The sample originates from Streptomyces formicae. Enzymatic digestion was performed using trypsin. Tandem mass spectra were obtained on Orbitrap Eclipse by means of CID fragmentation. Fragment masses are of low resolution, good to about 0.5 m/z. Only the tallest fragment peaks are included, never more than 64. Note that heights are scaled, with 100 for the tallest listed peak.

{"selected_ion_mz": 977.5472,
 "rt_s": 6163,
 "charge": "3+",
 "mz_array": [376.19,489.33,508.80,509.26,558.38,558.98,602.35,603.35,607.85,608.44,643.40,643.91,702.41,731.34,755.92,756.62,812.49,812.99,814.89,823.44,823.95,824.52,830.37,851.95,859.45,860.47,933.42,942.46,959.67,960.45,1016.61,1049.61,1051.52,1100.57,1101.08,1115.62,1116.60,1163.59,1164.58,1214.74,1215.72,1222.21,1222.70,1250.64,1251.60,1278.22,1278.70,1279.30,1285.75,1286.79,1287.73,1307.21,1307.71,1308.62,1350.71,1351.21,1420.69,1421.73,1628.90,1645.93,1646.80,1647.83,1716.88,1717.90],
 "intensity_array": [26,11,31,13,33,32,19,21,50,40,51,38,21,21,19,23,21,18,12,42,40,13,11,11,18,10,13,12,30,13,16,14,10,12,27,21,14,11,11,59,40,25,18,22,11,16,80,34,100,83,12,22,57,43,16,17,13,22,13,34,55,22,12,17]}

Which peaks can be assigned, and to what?
y(4) = 376.19, y(5) +L = 489.33, y(6) +L = 602.35, y(7) +E = 731.34, y(8) +V = 830.37, y(11) +DAF = 1163.59, y(12) +S = 1250.64, y(13) +G = 1307.71, y(14) +I = 1420.69, y(17) +PGA = 1645.93, y(17)++ = 823.44, y(18) +A = 1716.88, b(3) +[TMTpro]-QVA = 603.35, b(7) = 959.67, b(8) +G = 1016.61, b(8)++ = 508.80, b(9)++ +V = 558.38, b(10) +V = 1214.74, b(10)++ = 607.85, b(11) +A = 1285.75, b(11)++ = 643.40, b(14)++ +PGA = 755.92, b(15)++ +I = 812.99, b(20)++ = 1051.52, b(21)++ +V = 1101.08, b(24)++ +ELL = 1278.70, b(25)++ +G = 1307.21, b(26)++ +S = 1350.71, b(18)++ or b(7)-NH3 = 942.46, b(10) isotope = 1215.72, y(12) isotope = 1251.60, b(11) isotope = 1286.79, y(13) isotope = 1308.62

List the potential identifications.
[TMTpro]-QVAVTGVGVVAPGAIGSDAFVELLGSGR
Conf.: 99%

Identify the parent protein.
Polyketide beta-ketoacyl synthase (KY5_6669c, A0A291QJI6), residues 4 to 31.

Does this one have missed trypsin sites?
The peptide contains none.

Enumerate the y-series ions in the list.
y4, y5, y6, y7, y8, y11, y12, y13, y14, y17 and y18.

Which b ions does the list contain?
b3, b7, b8, b9, b10, b11, b14, b15, b20, b21, b24, b25 and b26.